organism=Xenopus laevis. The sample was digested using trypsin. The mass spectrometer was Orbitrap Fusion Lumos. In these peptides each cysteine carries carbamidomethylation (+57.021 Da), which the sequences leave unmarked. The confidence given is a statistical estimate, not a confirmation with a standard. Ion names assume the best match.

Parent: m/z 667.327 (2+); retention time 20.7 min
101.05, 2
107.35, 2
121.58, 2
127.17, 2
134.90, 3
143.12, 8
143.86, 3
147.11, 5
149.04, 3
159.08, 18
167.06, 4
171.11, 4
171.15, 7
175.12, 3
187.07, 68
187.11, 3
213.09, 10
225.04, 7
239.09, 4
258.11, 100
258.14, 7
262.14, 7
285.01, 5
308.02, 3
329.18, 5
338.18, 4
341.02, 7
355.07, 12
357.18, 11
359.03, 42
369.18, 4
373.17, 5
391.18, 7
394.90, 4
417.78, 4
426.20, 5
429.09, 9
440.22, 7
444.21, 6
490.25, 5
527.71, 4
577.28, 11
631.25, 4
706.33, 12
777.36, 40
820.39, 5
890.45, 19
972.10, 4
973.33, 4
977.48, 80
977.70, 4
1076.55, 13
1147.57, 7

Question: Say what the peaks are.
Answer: 258.11 b3; 977.48 y9; 187.07 b2; 777.36 y7; 890.45 y8; 159.08 a2; 1076.55 y10; 706.33 y6; 577.28 y5; 357.18 b4; 143.12 int AV-CO; 391.18 y3; 262.14 y2; 444.21 b5; 147.11 y1; 329.18 a4; 426.20 b5-H2O; 490.25 y4; 373.17 y3-H2O; 171.11 int AV; 187.11 int VS

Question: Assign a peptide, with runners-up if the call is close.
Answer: DAAVSLAESVEDK
Chance of being right: 99%

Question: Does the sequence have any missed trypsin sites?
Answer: No missed cleavages.

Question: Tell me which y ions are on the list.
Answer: y1, y2, y3, y4, y5, y6, y7, y8, y9 and y10.